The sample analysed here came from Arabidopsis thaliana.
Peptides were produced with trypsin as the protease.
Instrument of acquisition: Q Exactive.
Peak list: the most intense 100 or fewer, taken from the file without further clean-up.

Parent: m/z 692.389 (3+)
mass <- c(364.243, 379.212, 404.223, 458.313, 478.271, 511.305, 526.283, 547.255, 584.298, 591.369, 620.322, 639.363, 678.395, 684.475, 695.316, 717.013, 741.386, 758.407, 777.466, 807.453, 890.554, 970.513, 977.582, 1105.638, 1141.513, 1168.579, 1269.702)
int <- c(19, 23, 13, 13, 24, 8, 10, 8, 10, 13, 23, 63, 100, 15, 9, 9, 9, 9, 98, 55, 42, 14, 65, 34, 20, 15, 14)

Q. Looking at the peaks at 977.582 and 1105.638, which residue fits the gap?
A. The peaks are 128.056 apart, matching glutamine (Q) with residue mass 128.059.

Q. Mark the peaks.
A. 379.212: y3+, 404.223: b7++, 478.271: y4+, 511.305: b4+, 526.283: HIFQ internal, 547.255: PAYQS internal, 584.298: b10-H2O++, 591.369: y5+, 639.363: b5+, 678.395: y6+, 777.466: y7+, 807.453: b7+, 890.554: y8+, 970.513: b8+, 977.582: y9+, 1105.638: y10+, 1168.579: b10-NH3+

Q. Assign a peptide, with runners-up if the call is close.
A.
1. LHIFQPAYQSLVSLVGFR: secure, 99%

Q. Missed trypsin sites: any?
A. No site was missed.

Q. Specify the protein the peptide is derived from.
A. Transportin MOS14 (MOS14, Q8GUL2), residues 370 to 387; it is shared, with other genes numbering 2.

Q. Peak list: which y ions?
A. y3, y4, y5, y6, y7, y8, y9 and y10.

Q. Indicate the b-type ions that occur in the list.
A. b4, b5, b7 and b8.